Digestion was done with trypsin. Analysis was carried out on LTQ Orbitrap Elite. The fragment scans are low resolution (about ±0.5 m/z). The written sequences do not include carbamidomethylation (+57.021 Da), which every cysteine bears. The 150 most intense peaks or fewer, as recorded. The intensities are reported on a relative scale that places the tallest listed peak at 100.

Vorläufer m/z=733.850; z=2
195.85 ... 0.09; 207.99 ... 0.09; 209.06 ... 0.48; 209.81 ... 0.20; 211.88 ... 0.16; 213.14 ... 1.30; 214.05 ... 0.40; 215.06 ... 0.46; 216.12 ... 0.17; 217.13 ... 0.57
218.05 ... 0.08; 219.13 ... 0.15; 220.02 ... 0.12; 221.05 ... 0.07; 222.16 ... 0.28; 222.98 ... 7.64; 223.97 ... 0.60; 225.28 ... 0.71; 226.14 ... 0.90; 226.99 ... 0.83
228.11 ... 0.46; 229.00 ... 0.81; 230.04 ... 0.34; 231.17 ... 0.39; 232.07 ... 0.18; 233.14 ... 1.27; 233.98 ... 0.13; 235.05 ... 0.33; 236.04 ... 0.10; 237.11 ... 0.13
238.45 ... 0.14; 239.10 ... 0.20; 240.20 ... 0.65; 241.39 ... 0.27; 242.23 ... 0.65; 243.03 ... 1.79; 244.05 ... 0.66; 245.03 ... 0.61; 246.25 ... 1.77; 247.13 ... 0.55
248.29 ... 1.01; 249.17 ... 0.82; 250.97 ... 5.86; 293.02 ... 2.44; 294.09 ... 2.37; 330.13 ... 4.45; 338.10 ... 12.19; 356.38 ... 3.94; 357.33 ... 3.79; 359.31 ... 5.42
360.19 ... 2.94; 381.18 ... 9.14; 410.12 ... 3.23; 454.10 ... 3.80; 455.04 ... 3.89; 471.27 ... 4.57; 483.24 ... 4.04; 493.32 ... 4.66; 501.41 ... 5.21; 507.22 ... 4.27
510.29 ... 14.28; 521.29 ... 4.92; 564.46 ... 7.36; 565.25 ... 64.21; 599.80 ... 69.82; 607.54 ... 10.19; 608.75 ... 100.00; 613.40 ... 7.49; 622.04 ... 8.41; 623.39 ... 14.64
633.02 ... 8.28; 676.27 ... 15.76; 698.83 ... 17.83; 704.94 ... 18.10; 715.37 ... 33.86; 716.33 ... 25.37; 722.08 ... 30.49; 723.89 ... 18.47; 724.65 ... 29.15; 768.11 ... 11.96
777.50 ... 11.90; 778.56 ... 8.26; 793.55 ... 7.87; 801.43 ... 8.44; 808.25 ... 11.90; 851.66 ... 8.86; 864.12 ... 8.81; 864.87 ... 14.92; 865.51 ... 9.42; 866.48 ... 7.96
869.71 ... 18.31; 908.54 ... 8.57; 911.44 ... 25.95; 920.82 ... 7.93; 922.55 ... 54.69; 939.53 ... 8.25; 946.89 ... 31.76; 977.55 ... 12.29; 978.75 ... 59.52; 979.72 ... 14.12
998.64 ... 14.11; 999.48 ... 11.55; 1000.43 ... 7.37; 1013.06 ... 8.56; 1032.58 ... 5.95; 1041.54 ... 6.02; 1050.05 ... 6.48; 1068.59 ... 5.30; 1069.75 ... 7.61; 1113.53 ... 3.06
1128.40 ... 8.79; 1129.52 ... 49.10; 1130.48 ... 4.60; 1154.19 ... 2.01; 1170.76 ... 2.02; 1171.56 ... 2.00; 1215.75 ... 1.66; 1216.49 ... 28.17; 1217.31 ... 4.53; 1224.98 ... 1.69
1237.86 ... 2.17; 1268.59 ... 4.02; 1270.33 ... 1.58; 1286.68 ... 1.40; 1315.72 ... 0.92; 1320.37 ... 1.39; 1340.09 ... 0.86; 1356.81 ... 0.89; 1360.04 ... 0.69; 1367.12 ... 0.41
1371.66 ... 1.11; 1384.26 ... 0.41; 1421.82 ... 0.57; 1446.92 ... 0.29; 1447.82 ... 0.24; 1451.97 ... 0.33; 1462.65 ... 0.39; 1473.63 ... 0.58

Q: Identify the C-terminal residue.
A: Arginine (R)

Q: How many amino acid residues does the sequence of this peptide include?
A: A total of 12 residues.

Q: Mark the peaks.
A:
- y3 +SIR[Label:13C(6)], 381.18
- y4 +E, 510.29
- y5 +L, 623.39
- y8 +YDM, 1032.58
- y9 +P, 1129.52
- y9++, 565.25
- y10 +S, 1216.49
- y10++, 608.75
- b2 +SY, 250.97
- b3 +S, 338.10
- y4-NH3, 493.32
- y10-H2O++, 599.80
- b11-H2O, 1268.59
- a2, 222.98
- p-H2O++, 724.65
- y9 M+1, 1130.48
- y10 M+1, 1217.31

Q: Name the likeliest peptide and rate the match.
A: SYSPYDMLESIR[Label:13C(6)] (99%)

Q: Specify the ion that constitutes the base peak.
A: Peak at m/z 608.75, assigned y10++: the last 10 residues (SPYDMLESIR), charge 2+.

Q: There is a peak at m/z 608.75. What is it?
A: The peak at m/z 608.75 is y10++: the last 10 residues (SPYDMLESIR), charge 2+.

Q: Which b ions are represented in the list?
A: b2 and b3.

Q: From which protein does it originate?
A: Annexin A2 (ANXA2, P07355), residues 234 to 245; the same sequence is also encoded elsewhere (other genes: 1).